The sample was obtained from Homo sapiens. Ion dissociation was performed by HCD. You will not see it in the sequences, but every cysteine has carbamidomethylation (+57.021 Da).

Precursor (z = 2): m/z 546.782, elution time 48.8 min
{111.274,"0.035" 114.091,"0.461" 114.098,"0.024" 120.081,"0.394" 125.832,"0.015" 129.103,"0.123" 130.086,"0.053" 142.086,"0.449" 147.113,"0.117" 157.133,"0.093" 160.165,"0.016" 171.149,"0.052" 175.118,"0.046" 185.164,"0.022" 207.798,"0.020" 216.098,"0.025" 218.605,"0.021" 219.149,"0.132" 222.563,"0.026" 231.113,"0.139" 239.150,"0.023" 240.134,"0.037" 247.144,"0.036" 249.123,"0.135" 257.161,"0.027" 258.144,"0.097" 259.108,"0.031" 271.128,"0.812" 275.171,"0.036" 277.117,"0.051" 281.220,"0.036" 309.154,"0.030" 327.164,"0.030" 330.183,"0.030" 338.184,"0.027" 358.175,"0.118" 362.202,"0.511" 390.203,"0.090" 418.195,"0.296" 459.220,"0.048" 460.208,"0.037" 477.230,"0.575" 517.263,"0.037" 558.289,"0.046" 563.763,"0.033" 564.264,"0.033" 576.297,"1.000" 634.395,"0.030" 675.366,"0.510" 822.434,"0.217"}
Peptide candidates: {"(+42.01)-VEFVVDSQK": "99%"}
Formula: C49H77N11O17; Matched intensity: 88%; Bonds covered: 8 of 8; Precursor neutral mass: 1091.549 Da; Stretches of unproven order: none
Interpreted peaks: y5 at 576.297 | b2 at 271.128 | y4 at 477.230 | y3 at 362.202 | y6 at 675.366 | a1 at 114.091 | b1 at 142.086 | Imm-F at 120.081 | b3 at 418.195 | y7 at 822.434 | int EF-CO at 249.123 | int FV-CO at 219.149 | y1-H2O at 129.103 | y1 at 147.113 | y2-NH3 at 258.144 | a3 at 390.203 | y1-NH3 at 130.086 | int EF at 277.117 | y4-H2O at 459.220 | y5-H2O at 558.289 | y4-NH3 at 460.208 | b4 at 517.263 | y2 at 275.171 | int FV at 247.144 | int EF-H2O at 259.108 | y2-H2O at 257.161 | y6++ at 338.184 | int SQ at 216.098